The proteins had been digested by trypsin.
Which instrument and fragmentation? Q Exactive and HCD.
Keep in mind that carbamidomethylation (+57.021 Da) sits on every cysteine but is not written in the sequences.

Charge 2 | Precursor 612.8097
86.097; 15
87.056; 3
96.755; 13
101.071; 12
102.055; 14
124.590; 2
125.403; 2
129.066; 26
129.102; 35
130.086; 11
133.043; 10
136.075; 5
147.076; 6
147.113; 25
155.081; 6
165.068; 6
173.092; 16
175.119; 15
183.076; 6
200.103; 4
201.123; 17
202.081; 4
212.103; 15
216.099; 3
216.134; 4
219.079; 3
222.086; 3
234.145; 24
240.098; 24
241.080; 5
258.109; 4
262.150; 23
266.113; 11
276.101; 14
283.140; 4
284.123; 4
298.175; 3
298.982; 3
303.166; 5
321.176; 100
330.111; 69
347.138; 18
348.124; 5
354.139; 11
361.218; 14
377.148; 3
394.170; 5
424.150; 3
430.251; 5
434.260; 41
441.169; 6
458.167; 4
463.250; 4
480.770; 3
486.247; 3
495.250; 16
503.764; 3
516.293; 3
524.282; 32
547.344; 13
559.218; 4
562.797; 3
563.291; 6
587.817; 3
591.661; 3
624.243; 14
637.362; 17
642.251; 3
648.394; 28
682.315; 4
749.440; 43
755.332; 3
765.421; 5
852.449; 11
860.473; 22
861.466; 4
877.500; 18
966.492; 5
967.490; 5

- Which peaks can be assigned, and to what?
  m/z 86.097: imm. L/I
m/z 101.071: imm. Q
m/z 102.055: a(1)+
m/z 129.102: y(1)-H2O+
m/z 130.086: y(1)-NH3+
m/z 147.113: y(1)+
m/z 173.092: a(2)+
m/z 183.076: b(2)-H2O+
m/z 201.123: internal-IS
m/z 216.134: y(2)-H2O+
m/z 219.079: internal-AM(+15.99)
m/z 234.145: y(2)+
m/z 276.101: internal-M(+15.99)Q
m/z 284.123: b(3)-CH4SO+
m/z 303.166: y(3)-H2O+
m/z 321.176: y(3)+
m/z 330.111: b(3)-H2O+
m/z 347.138: internal-AM(+15.99)Q
m/z 348.124: b(3)+
m/z 377.148: internal-M(+15.99)QT
m/z 430.251: y(8)-H2O++
m/z 434.260: y(4)+
m/z 458.167: b(4)-H2O+
m/z 503.764: y(9)-H2O++
m/z 547.344: y(5)+
m/z 559.218: b(5)-H2O+
m/z 648.394: y(6)+
m/z 749.440: y(7)+
m/z 860.473: y(8)-NH3+
m/z 877.500: y(8)+

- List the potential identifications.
  EAM(+15.99)QTTIISSK
Confidence in the match: confident, 99%
Alternatives: none close

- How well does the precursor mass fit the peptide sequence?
  The calculated m/z is 612.8107, so the error is -1.6 ppm.

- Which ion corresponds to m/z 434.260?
  m/z 434.260 represents y(4)+, namely the last 4 residues (ISSK), charge 1+.

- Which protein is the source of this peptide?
  C-CAP/cofactor C-like domain-containing protein (TRIADDRAFT_63338, B3S128, Trichoplax adhaerens), residues 386 to 396.